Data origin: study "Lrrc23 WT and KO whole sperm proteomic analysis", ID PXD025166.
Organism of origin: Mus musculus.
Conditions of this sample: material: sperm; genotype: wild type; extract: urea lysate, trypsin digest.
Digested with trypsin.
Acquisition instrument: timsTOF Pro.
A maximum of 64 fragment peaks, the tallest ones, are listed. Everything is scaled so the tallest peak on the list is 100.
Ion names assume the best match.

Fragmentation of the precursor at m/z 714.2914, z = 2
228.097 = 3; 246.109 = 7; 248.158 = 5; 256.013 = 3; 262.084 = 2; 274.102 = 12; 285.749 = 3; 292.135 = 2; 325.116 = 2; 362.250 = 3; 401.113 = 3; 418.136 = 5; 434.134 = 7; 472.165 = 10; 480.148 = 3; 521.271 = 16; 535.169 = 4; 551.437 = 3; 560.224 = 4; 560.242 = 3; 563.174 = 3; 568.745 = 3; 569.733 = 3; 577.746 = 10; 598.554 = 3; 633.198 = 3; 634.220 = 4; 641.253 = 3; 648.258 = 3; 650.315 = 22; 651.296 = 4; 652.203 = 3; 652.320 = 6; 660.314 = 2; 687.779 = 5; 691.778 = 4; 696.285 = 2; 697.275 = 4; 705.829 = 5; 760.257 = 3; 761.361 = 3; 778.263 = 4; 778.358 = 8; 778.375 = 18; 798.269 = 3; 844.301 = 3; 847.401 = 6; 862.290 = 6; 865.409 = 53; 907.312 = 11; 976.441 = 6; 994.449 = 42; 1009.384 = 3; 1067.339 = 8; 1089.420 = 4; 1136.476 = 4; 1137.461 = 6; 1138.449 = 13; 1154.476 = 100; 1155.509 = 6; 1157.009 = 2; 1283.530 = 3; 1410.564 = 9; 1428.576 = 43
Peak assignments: 1154.476 y9, 865.409 y7, 994.449 y8, 650.315 y5, 778.375 y6, 521.271 y4, 274.102 b2, 907.312 b7, 577.746 y9^2+, 1067.339 b8, 434.134 b3, 246.109 a2, 1137.461 y9-NH3, 976.441 y8-H2O, 847.401 y7-H2O, 418.136 int QEC(cam), 248.158 y2, 778.263 b6, 1136.476 y9-H2O, 563.174 b4, 1283.530 y10, 568.745 y9-H2O^2+, 760.257 b6-H2O, 761.361 y6-NH3
Potential peptides:
* (cam)-SEC(cam)ESQEC(cam)ITK: 70%
* SE(cam)C(cam)ESQEC(cam)ITK: 10%
* none of these: 20%
Measured neutral mass: 1426.568 Da